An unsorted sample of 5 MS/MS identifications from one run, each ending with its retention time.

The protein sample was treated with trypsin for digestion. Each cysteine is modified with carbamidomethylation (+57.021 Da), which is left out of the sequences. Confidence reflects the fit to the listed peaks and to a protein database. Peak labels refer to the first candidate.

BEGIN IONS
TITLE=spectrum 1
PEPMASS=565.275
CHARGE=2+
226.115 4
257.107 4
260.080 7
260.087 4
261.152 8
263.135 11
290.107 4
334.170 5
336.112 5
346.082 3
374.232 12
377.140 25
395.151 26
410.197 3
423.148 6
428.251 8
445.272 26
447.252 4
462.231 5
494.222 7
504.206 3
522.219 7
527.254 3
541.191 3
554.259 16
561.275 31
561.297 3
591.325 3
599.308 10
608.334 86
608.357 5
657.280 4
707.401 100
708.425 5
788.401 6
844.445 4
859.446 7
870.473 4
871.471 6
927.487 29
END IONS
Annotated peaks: y2 at 261.15, y3 at 374.23, y4 at 445.27, y5 at 608.33, y6 at 707.40, y7 at 870.47, y8 at 927.49, b3 at 260.09, b4 at 423.15, b5 at 522.22, y4-17 at 428.25, y5-17 at 591.33, b5-18 at 504.21, a4 at 395.15, a5 at 494.22, int(YV) at 263.14, int(YAIN) at 462.23
Putative peptide: SDGYVYAINK
Probability: 99%
Eluted at 21.5 min

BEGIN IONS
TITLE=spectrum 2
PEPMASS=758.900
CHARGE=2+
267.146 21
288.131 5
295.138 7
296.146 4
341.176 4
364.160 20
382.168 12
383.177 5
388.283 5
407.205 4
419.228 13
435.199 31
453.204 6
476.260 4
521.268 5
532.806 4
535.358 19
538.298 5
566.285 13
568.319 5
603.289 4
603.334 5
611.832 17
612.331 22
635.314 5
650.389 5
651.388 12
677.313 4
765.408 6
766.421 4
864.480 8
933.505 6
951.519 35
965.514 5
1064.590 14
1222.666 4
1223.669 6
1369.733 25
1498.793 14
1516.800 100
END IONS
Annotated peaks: y4 at 535.36, y5 at 650.39, y6 at 765.41, y7 at 864.48, y8 at 951.52, y8^2+ at 476.26, y9 at 1064.59, y9^2+ at 532.81, y10^2+ at 568.32, y11 at 1222.67, y11^2+ at 611.83, y12 at 1369.73, y8-18 at 933.51, y11-17^2+ at 603.33, b3-18 at 364.16, b4-18 at 435.20, b6-18 at 635.31, a2 at 267.15, precursor at 1516.80, int(FSAL) at 419.23, y11^2+ 13C at 612.33, y11 13C at 1223.67
Putative peptide: FFSALSVDDFIKK
Probability: 99%
Eluted at 65.7 min

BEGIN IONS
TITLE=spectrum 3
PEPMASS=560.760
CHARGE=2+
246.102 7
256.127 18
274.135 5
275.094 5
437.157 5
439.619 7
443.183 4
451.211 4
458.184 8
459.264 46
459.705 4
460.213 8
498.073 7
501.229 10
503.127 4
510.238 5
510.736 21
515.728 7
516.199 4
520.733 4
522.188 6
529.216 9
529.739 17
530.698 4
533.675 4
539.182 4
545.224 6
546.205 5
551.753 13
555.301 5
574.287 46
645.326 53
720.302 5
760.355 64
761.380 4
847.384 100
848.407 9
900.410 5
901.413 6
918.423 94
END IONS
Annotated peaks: y4 at 459.26, y5 at 574.29, y6 at 645.33, y7 at 760.36, y8 at 847.38, y9 at 918.42, y10^2+ at 510.24, b3 at 274.14, y9-18 at 900.41, y10-18^2+ at 501.23, b3-18 at 256.13, b5-18 at 458.18, b6-18 at 529.22, precursor-18^2+ at 551.75
Putative peptide: TTASDADGVQR
Probability: 99%
Eluted at 1.9 min

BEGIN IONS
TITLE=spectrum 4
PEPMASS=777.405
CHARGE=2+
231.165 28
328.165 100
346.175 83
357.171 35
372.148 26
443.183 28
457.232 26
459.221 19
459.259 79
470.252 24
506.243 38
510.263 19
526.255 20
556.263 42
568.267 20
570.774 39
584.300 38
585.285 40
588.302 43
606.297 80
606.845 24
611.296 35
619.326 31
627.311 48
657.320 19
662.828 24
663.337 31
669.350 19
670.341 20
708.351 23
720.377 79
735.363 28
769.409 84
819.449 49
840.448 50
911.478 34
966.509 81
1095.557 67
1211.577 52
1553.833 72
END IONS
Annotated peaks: y4 at 506.24, y5 at 619.33, y6 at 720.38, y7 at 819.45, y8 at 966.51, y9 at 1095.56, b3 at 346.18, b4 at 459.26, b5 at 588.30, b6 at 735.36, b3-18 at 328.17
Putative peptide: MTLIEFVTITEEK
Probability: 99%
Eluted at 80.7 min

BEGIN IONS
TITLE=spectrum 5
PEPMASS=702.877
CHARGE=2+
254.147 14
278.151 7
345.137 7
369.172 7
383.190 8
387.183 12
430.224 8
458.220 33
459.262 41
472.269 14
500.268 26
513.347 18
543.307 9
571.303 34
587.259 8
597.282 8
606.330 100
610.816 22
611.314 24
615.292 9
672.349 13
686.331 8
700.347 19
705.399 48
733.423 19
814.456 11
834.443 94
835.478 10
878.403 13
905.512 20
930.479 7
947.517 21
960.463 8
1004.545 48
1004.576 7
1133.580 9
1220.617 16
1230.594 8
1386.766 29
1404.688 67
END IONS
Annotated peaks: y4 at 459.26, y5 at 606.33, y6 at 705.40, y7 at 834.44, y8 at 947.52, y9 at 1004.55, y10 at 1133.58, y11 at 1220.62, y11^2+ at 610.82, b5 at 458.22, b6 at 571.30, b7 at 700.35, b3-18 at 254.15, b4-18 at 383.19, a5 at 430.22, a6 at 543.31, a7 at 672.35, int(ISEG) at 387.18, y11^2+ 13C at 611.31
Putative peptide: AISEGIEVFGINR
Probability: 99%
Eluted at 56.4 min